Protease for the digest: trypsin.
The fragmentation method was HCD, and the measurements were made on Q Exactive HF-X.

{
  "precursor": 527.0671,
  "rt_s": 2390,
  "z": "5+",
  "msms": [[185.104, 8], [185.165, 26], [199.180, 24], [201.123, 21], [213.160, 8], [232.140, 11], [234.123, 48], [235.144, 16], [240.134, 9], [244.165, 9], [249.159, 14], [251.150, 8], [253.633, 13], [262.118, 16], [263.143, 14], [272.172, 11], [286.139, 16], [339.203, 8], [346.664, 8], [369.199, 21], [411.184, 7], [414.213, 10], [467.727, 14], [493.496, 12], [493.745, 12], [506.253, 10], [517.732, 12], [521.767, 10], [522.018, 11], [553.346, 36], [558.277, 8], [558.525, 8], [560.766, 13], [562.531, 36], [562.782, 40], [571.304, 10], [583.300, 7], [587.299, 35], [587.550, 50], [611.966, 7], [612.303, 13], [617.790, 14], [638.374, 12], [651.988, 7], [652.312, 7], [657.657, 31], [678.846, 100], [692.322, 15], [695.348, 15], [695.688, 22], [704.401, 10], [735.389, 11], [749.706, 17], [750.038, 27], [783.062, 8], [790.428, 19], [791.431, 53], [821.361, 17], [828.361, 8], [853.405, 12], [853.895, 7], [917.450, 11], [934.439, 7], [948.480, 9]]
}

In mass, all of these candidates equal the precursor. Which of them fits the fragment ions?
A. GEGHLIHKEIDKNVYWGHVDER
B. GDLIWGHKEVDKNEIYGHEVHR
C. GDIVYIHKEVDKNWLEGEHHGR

Option C. In terms of matched b and y ions, the counts are 0 for A, 1 for B and 20 for C.

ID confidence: 0.99
Assignments: 657.657 y16^3+, 750.038 y18^3+ isotope, 695.688 y17^3+ isotope, 369.199 y3, 749.706 y18^3+, 821.361 y7, 286.139 b3, 692.322 y6, 695.348 y17^3+, 467.727 y8^2+, 617.790 y10^2+, 612.303 y15^3+ isotope, 253.633 y4^2+, 560.766 y9^2+, 853.405 y14^2+, 232.140 y2, 917.450 y15^2+, 414.213 int. YIH, 506.253 y4, 346.664 y6^2+, 185.104 y3^2+, 934.439 y8, 411.184 y7^2+, 611.966 y15^3+